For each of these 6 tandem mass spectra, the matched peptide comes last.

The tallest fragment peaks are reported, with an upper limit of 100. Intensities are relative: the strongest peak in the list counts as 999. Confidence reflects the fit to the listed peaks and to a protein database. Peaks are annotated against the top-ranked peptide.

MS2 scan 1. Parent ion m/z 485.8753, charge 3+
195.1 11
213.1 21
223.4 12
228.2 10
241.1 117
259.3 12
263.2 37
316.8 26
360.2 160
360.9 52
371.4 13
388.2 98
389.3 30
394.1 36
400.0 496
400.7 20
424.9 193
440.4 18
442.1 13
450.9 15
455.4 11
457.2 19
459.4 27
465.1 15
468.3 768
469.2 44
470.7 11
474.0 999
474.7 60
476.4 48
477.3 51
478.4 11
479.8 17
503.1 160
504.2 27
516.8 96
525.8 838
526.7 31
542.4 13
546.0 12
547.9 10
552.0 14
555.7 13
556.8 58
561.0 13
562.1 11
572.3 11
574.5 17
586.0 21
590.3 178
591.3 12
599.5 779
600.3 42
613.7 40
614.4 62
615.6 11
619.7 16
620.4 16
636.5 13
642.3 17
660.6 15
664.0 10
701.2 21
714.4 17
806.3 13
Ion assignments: 241.1 b2-H2O, 316.8 y4^2, 360.2 y5^2 or b6-H2O^2, 388.2 b3-H2O, 389.3 b3-H2O M+1, 400.0 y9^3, 424.9 y6^2, 468.3 y7^2, 503.1 b4-H2O, 504.2 b4-H2O M+1, 516.8 y8-H2O^2, 525.8 y8^2, 590.3 y9-H2O^2 or b5-H2O, 599.5 y9^2, 614.4 y4-H2O
Proposed peptides:
- EEFDSESWRDR (confident)

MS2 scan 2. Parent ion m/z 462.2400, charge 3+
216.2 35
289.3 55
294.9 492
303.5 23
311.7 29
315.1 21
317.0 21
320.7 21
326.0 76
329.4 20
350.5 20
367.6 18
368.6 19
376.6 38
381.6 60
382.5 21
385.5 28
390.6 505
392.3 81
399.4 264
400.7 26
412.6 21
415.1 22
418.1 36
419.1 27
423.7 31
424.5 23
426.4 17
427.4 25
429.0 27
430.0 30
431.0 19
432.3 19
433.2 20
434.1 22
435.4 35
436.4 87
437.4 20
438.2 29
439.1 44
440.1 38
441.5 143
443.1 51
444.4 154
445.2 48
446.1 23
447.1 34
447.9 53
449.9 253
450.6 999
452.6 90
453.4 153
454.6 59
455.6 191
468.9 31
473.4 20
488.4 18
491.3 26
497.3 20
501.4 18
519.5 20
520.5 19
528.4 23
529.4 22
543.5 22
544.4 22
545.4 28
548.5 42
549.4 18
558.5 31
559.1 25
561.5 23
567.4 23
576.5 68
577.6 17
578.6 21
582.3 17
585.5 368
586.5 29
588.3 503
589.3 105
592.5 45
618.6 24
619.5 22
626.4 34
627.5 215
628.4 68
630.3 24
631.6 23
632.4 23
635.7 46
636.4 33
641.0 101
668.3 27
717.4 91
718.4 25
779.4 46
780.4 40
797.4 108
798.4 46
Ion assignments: 294.9 y6^2, 392.3 y4, 399.4 b7^2, 491.3 y5, 585.5 y11^2, 588.3 y6, 589.3 y6 M+1, 668.3 b6, 717.4 y7, 718.4 y7 M+1, 797.4 b7, 798.4 b7 M+1
Proposed peptides:
- NTTHTLEPVSSAK (confident)

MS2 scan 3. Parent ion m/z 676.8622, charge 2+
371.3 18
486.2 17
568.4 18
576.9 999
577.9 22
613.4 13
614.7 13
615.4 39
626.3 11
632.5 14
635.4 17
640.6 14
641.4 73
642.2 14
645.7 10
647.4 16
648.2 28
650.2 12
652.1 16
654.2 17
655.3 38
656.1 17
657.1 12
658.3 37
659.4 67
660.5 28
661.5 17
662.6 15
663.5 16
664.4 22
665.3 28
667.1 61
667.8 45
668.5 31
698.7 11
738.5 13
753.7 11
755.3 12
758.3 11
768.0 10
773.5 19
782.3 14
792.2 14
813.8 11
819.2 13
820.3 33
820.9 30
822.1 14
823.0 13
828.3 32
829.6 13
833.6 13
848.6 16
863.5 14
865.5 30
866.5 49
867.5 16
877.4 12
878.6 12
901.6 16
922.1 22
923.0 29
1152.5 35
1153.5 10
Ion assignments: 576.9 y10^2, 615.4 y5, 667.8 precursor-H2O^2, 828.3 y7, 1152.5 y10, 1153.5 y10 M+1
Proposed peptides:
- SIPNINVEDPVR (probable)

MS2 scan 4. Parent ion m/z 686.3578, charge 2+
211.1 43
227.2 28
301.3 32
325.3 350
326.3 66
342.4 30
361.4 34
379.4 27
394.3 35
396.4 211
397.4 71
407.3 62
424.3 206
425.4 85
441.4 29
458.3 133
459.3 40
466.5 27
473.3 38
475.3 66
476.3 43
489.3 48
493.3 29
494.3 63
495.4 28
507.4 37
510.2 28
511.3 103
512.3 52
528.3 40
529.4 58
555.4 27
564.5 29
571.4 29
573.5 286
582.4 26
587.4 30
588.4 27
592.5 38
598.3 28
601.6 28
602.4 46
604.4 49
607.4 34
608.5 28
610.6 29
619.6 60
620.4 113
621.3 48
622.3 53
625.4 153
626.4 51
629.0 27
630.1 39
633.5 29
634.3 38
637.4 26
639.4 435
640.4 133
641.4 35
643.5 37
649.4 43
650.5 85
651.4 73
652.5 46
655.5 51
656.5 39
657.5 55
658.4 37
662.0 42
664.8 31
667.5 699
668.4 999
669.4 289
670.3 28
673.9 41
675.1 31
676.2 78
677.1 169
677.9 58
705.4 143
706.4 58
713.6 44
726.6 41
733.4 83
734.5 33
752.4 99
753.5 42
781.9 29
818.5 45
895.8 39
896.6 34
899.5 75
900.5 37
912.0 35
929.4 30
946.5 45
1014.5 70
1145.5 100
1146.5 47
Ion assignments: 227.2 b2, 473.3 b4, 573.5 y10^2, 602.4 b5-H2O, 620.4 b5, 622.3 y6-NH3, 639.4 y6, 640.4 y6 M+1, 705.4 a6, 733.4 b6, 752.4 y7, 753.5 y7 M+1, 899.5 y8, 900.5 y8 M+1, 1014.5 y9, 1145.5 y10, 1146.5 y10 M+1
Proposed peptides:
- LIMDFIPNHSGK (confident)

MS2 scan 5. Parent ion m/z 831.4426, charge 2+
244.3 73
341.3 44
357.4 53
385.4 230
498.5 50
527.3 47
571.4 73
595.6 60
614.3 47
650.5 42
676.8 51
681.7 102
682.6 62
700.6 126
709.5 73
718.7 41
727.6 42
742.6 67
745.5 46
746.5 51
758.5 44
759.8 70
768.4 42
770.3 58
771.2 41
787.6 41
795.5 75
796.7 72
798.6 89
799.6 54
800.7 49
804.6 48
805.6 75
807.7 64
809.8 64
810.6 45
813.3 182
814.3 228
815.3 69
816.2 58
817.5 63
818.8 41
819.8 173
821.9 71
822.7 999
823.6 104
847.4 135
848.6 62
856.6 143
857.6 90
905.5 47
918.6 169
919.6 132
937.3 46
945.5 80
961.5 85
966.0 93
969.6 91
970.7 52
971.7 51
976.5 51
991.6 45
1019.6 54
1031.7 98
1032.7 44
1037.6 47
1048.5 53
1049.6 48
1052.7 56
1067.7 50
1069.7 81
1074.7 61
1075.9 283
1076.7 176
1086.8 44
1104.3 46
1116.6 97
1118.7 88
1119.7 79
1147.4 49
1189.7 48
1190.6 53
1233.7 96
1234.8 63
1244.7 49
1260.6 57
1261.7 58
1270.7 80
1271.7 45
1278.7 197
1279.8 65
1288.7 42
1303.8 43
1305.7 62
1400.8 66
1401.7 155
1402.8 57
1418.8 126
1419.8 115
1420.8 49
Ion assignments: 244.3 y2, 357.4 y3, 527.3 b5-NH3, 571.4 y5, 614.3 b6-NH3, 700.6 y6, 822.7 precursor-H2O^2, 847.4 y7, 848.6 y7 M+1, 918.6 y8, 945.5 b9-NH3, 1031.7 y9, 1032.7 y9 M+1, 1118.7 y10, 1119.7 y10 M+1, 1233.7 y11, 1234.8 y11 M+1, 1288.7 b12-NH3, 1305.7 b12, 1400.8 b13-H2O, 1401.7 b13-NH3, 1418.8 b13
Proposed peptides:
- QNSVDSLAFETLIPK (confident)

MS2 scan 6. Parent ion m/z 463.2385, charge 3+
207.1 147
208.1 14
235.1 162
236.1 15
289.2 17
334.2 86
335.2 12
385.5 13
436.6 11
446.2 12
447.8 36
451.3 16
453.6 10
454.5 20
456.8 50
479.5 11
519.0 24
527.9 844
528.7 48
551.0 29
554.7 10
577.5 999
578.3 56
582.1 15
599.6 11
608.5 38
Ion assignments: 207.1 a2, 235.1 b2, 334.2 b3, 519.0 y9-H2O^2, 527.9 y9^2, 577.5 y10^2
Proposed peptides:
- SFVPPLSNDFHK (probable)

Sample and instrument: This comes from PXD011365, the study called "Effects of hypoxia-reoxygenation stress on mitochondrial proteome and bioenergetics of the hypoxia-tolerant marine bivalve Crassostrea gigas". The sample analysed here came from Magallana gigas. Conditions of this sample: material: gill mitochondria; extract: phosphoprotein-enriched mitochondrial proteins. Proteolysis was carried out with trypsin. Fragment masses are of low resolution, good to about 0.5 m/z.